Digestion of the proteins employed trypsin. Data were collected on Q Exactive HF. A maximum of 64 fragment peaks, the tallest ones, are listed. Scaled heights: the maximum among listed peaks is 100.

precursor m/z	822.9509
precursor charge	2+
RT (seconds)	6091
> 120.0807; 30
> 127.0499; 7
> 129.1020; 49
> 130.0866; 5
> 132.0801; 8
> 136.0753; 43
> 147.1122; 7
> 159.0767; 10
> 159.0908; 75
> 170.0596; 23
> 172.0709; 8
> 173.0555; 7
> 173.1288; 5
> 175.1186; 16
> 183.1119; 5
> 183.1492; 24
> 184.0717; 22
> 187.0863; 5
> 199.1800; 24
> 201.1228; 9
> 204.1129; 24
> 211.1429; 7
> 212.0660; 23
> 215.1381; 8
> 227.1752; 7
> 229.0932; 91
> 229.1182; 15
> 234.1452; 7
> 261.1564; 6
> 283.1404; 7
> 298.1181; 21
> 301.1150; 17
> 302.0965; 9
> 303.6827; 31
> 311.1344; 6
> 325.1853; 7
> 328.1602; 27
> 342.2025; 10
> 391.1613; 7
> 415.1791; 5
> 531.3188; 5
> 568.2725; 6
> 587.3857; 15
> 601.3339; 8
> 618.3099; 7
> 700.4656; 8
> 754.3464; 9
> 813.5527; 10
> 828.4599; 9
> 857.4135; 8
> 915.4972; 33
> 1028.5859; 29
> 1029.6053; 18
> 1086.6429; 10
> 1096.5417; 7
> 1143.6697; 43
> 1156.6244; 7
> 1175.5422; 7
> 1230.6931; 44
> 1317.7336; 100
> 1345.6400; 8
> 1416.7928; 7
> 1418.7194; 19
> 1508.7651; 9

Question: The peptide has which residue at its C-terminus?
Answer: Arginine, R.

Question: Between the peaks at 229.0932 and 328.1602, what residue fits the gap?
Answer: Delta = 99.0670; match: valine (V) (residue mass 99.0684).

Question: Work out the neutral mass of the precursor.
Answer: 1643.887 Da, which is the difference m/z − 1.00728 multiplied by 2.

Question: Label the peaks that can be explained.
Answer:
y1 175.1186
y5 587.3857
y6 700.4656
y7 813.5527
y10 1086.6429
y11 1143.6697
y12 1230.6931
y13 1317.7336
y14 1416.7928
b2 229.0932
b3 328.1602
b2-NH3 212.0660
b3-NH3 311.1344
int(DII) 342.2025

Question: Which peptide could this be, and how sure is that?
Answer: NNVSSGGTDIISLLVR
Estimated confidence: 99%

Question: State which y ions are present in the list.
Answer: y1, y5, y6, y7, y10, y11, y12, y13 and y14.